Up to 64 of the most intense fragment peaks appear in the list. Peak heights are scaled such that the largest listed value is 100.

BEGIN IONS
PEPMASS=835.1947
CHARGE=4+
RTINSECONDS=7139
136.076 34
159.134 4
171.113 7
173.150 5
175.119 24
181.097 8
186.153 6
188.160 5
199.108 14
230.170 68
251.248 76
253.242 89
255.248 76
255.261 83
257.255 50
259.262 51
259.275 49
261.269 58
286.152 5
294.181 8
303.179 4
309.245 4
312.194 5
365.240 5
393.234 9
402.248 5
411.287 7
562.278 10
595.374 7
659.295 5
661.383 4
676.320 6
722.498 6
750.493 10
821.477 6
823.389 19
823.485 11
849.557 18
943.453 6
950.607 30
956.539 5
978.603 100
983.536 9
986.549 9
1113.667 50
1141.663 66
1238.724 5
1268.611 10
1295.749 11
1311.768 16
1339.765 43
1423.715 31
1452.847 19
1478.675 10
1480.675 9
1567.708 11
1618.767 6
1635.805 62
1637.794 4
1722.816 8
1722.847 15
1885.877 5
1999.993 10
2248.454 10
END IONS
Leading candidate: [TMT6plex]-YK[TMT6plex]VEYPTLYSPDNEK[TMT6plex]FNC[Carbamidomethyl]VQR
Confidence in the match: 99%
Chemical formula: C143[13C]12H236N33[15N]3O43S
Calculated mass: 3336.7421 Da
Bonds covered: 17 of 20
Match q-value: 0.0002
Neutral mass: 3336.750 Da
Order not fixed by the main ion series: P11-D12, N13-K15
Explained peaks: 136.076 imm Y, 175.119 y1, 230.170 tag ion, 286.152 y2-NH3, 294.181 int(PTL-H2O), 303.179 y2, 312.194 int(PTL), 365.240 a1, 393.234 b1, 402.248 y3, 562.278 y4, 659.295 y5-NH3, 661.383 b7-H2O^2, 676.320 y5, 722.498 a2, 750.493 b2, 823.389 y6, 849.557 b3, 943.453 y13^2, 950.607 a4, 978.603 b4, 1113.667 a5, 1141.663 b5, 1238.724 b6, 1311.768 a7, 1339.765 b7, 1423.715 y9, 1452.847 b8, 1618.767 y11-NH3, 1635.805 y11, 1722.847 y12, 1885.877 y13

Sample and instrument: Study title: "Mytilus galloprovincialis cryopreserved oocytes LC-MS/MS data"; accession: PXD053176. Species: Mytilus galloprovincialis. Experimental condition: material: oocytes; multiplexed conditions: seawater control, DMSO 1.5 M, ethylene glycol 1.5 M, each cryoprotectant with flash freezing or monitored slow freezing; fraction: 6. The peptides come from proteins digested with trypsin. Note that the instrument was LTQ Orbitrap Elite.